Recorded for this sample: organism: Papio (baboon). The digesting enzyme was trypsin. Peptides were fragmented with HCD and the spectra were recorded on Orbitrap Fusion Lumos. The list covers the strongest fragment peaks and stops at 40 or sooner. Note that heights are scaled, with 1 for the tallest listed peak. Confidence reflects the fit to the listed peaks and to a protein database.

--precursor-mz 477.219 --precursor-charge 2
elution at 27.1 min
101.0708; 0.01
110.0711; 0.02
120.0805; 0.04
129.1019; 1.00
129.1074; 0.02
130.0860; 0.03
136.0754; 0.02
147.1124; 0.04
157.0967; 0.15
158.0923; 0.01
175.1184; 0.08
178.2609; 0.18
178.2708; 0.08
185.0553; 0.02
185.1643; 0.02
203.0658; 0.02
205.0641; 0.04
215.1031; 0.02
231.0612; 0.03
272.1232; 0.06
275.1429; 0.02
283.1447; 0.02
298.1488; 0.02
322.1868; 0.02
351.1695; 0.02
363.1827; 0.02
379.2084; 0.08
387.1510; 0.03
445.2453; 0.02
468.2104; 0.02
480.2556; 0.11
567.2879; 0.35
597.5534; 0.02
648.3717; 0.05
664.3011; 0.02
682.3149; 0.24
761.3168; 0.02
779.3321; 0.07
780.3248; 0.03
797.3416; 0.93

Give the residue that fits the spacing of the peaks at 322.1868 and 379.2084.
Subtraction gives 57.0216, which matches the residue mass of glycine (G) (57.0215).

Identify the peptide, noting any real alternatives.
GVDDSTGFR
Conf.: 99%

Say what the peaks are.
175.1184 → y1
322.1868 → y2
379.2084 → y3
480.2556 → y4
567.2879 → y5
682.3149 → y6
797.3416 → y7
157.0967 → b2
272.1232 → b3
387.1510 → b4
158.0923 → y1-NH3
275.1429 → y5-H2O²⁺
664.3011 → y6-H2O
761.3168 → b8-H2O
129.1019 → a2
468.2104 → precursor-H2O²⁺
185.0553 → DS-H2O internal
203.0658 → DS internal
215.1031 → VD internal
231.0612 → DD internal
120.0805 → imm. F